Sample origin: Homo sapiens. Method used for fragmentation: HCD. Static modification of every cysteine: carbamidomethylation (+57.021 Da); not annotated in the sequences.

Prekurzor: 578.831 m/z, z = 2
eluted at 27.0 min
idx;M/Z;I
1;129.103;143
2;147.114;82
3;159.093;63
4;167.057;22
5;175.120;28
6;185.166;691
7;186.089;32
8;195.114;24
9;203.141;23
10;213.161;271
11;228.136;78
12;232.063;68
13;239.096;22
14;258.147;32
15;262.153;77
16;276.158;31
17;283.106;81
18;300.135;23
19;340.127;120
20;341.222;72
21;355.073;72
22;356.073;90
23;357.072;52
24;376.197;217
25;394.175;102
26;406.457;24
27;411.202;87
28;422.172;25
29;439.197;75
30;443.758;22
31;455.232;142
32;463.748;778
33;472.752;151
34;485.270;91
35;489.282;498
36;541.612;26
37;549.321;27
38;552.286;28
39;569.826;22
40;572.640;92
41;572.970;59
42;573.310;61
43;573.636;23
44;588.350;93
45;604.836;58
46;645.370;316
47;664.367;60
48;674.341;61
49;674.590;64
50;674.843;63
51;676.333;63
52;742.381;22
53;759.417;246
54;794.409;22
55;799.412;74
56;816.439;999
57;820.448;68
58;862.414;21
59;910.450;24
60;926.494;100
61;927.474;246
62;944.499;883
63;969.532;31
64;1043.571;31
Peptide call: LVQGNGVLNSR - near certain
PTMs: none; Calculated monoisotopic mass: 1155.6360 Da; Explained intensity: 72%; Cleavages seen: 10 of 10; Measured neutral mass: 1155.647 Da
Peak labels:
ion	m/z
y1	175.120
a2	185.166
int. QG	186.089
b2	213.161
int. VQ	228.136
y2	262.153
int. QGN	300.135
b3	341.222
y3	376.197
y9-H2O(2+)	463.748
y9(2+)	472.752
y4	489.282
b6-NH3	552.286
precursor-H2O(2+)	569.826
y5	588.350
y6	645.370
y7	759.417
y8-NH3	799.412
y8	816.439
y9-H2O	926.494
y9-NH3	927.474
y9	944.499
y10	1043.571